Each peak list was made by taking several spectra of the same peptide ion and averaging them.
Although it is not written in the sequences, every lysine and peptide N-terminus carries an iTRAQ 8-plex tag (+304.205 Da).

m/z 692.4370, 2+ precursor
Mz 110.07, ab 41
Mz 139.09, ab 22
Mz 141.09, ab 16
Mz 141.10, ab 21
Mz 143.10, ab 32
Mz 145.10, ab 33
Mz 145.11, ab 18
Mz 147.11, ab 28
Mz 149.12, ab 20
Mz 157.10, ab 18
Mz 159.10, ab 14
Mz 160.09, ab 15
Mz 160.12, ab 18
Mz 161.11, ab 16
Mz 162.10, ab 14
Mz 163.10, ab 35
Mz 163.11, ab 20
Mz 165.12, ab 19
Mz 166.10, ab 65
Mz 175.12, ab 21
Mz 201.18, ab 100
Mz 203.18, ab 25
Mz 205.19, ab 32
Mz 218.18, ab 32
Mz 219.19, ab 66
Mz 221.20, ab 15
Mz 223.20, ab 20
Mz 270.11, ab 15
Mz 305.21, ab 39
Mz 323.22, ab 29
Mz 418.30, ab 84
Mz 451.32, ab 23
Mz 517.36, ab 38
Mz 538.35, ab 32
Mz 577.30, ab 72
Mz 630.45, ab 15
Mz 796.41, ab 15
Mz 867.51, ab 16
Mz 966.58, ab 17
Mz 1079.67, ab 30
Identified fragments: 305.21 = whole tag | 418.30 = b1 | 451.32 = y1 | 517.36 = b2 | 538.35 = y2 | 630.45 = b3 | 867.51 = y5 | 966.58 = y6
Call: LVLTDSK, probability 0.99
Modified residues: only the fixed ones
Intensity explained: 22%
Taxon: Escherichia coli
Stretches of unproven order: T4-D5

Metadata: organism=Escherichia coli. Fragmentation mode: HCD.